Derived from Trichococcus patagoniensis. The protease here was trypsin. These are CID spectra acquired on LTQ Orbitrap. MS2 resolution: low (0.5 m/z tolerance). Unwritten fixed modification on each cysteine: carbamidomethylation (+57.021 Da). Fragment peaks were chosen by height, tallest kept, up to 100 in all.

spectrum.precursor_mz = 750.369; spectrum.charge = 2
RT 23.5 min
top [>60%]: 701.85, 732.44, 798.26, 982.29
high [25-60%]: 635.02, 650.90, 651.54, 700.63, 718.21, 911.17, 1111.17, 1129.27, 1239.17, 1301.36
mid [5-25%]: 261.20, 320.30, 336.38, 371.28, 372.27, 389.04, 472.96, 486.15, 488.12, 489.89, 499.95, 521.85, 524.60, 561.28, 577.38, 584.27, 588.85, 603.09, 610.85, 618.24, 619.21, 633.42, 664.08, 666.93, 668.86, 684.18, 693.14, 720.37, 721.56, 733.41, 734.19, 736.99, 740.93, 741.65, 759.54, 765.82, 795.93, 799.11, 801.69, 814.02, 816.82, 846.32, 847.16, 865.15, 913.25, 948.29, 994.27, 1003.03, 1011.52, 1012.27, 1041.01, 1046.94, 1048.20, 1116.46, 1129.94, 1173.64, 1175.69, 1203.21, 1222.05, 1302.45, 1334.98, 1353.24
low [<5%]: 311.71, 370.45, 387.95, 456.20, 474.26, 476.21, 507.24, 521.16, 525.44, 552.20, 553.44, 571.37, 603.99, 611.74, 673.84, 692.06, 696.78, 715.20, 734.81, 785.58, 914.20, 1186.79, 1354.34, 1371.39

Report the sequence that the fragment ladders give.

The precursor m/z of 750.369 at charge 2+ translates to a neutral mass of 1498.723 Da.

y ladder, read from the C-terminal end, beginning with water plus a proton (19.018):
y ion 389.04: +370.02 = residues left unassigned
y ion 488.12: +99.08 = V
y ion 635.02: +146.90 = tentatively F, or M(+15.99)
y ion 798.26: +163.24 = Y
y ion 911.17: +112.91 = L/I
y ion 982.29: +71.12 = A
y ion 1129.27: +146.98 = tentatively F, or M(+15.99)
y ion 1301.36: +172.09 = a gap that may be A + T, or D + G (this step gives no order)
Step from the last y ion to MH+: 198.37 = a gap that may be P + T, or V + V (this step gives no order)

b-ion ladder, read starting at the N-terminus, from a single proton (1.007):
b ion 588.85: +587.84 = residues left unassigned
b ion 701.85: +113.00 = L/I
b ion 865.15: +163.30 = Y
b ion 1012.27: +147.12 = tentatively F, or M(+15.99)
b ion 1111.17: +98.90 = V
b ion 1239.17: +128.00 = K/Q
b ion 1353.24: +114.07 = N
From the last b ion up to MH+ less water: 128.48 = K/Q

That gives [gap 198.37][gap 172.09][gap 146.98]ALY[gap 147.12]V(K/Q)N(K/Q); these steps do not settle the rest. L stands for leucine or isoleucine, which have the same mass.

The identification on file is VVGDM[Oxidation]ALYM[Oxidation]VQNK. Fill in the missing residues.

198.37 Da is VV, whose residues add up to 198.137.
172.09 Da is GD, whose residues add up to 172.048.
146.98 Da is M[Oxidation], whose residues add up to 147.035.
147.12 Da is M[Oxidation], whose residues add up to 147.035.
The whole peptide comes to 1498.716 Da, against 1498.723 measured.

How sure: 99%
Fragment assignments:
- 389.04: y3
- 488.12: y4
- 489.89: a5
- 499.95: b5-H2O
- 588.85: b6
- 635.02: y5
- 651.54: y11(2+)
- 684.18: b7-H2O
- 700.63: y12(2+)
- 701.85: b7
- 740.93: precursor-H2O(2+)
- 798.26: y6
- 799.11: y6 M+1
- 847.16: b8-H2O
- 865.15: b8
- 911.17: y7
- 982.29: y8
- 994.27: b9-H2O
- 1012.27: b9
- 1111.17: b10
- 1129.27: y9
- 1239.17: b11
- 1301.36: y11
- 1302.45: y11 M+1
- 1353.24: b12
- 1354.34: b12 M+1